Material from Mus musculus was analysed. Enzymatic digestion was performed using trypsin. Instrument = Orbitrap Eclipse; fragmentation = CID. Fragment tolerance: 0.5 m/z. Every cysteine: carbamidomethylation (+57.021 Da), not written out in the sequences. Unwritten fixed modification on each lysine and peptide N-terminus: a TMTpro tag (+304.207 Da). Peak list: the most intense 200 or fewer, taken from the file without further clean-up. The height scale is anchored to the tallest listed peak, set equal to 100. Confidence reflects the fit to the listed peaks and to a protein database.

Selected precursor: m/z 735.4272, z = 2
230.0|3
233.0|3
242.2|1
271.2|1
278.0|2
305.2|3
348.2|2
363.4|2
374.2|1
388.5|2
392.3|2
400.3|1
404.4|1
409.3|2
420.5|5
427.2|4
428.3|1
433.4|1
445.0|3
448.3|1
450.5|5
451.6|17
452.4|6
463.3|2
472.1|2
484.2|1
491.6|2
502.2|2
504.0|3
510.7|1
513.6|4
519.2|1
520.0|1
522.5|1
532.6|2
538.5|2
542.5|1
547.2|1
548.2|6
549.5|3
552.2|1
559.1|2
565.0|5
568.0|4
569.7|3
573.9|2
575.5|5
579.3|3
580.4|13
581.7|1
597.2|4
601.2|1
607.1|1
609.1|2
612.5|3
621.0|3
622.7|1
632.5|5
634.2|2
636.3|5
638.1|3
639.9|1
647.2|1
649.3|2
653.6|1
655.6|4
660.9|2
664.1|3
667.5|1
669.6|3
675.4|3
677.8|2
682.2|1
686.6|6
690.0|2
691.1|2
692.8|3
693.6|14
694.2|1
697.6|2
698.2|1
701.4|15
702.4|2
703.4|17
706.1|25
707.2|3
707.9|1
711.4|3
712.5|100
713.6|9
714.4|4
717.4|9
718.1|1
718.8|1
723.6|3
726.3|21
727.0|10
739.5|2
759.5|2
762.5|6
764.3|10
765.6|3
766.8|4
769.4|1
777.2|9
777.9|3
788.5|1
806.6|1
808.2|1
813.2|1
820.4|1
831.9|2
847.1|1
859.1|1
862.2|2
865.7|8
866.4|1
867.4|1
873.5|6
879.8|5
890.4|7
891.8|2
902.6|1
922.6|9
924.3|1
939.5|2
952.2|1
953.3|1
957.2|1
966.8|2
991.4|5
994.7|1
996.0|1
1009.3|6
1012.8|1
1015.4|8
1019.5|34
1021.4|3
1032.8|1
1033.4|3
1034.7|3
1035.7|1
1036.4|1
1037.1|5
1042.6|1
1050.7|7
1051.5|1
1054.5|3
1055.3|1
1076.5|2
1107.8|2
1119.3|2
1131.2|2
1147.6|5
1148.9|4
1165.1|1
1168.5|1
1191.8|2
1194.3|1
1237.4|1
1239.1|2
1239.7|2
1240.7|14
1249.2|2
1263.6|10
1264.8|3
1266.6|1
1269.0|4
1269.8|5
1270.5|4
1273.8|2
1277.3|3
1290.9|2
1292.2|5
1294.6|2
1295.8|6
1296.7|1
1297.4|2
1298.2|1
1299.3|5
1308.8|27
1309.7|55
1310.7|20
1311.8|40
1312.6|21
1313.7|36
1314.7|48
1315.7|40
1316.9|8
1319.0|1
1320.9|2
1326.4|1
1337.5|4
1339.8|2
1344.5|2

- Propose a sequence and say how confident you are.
  #1 S[Formyl]QGTALEK | 90%

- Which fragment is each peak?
  y1 (451.6) | y2 (580.4) | y3 (693.6) | y4 (764.3) | y6 (922.6) | y7 (1050.7) | b2 (548.2) | b4 (706.1) | b5 (777.2) | b6 (890.4) | b7 (1019.5) | y3-18 (675.4) | b6-17 (873.5) | precursor-18^2 (726.3) | y1 M+1 (452.4) | b4 M+1 (707.2) | y7 M+1 (1051.5)